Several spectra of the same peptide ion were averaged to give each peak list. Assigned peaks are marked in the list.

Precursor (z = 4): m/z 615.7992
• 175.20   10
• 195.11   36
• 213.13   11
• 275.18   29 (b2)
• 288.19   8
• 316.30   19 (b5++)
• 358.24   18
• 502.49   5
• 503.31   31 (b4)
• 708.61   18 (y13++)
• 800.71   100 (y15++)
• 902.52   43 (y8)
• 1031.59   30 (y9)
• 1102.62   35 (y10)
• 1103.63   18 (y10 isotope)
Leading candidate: HHEVQTEPSAELAEGAVQEDRK, very likely, 90%
Modified residues: none | Calculated mass: 2459.1677 Da | Stretches of unproven order: E3-V4, T6-E7, P8-S9, A10-L12, G15-K22

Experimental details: The biological source of the sample is Zea mays. The experiment used HCD for fragmentation. Low-resolution MS/MS; allow 0.5 m/z on fragment masses.